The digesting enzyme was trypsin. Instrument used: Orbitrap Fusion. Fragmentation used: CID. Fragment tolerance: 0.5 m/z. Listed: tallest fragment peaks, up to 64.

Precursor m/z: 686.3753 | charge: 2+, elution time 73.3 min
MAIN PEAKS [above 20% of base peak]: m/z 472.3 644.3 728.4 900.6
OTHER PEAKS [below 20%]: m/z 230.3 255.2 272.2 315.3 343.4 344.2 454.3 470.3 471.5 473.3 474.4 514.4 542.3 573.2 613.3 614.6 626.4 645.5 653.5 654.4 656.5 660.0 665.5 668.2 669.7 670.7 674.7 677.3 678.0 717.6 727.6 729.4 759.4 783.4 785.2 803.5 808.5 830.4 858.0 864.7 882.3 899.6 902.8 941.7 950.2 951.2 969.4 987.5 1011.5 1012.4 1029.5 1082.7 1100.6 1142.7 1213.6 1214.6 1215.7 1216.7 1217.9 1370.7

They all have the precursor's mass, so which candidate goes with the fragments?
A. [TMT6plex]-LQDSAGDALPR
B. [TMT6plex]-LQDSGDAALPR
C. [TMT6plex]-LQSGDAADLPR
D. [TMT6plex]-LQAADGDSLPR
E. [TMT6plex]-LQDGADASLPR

D, i.e. [TMT6plex]-LQAADGDSLPR. Matched fragment ions of the b and y series: 6 for A, 6 for B, 6 for C, 15 for D and 9 for E.

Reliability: firm, 99%
Ion assignments: {"272.2": "y2", "472.3": "y4", "644.3": "y6", "759.4": "y7", "830.4": "y8", "1029.5": "y10", "343.4": "b1", "471.5": "b2", "542.3": "b3", "613.3": "b4", "728.4": "b5", "900.6": "b7", "987.5": "b8", "1100.6": "b9", "255.2": "y2-NH3", "626.4": "y6-H2O", "1011.5": "y10-H2O", "1012.4": "y10-NH3", "969.4": "b8-H2O", "1082.7": "b9-H2O", "315.3": "a1", "514.4": "a3", "677.3": "parent-H2O++", "473.3": "y4 M+1", "729.4": "b5 M+1"}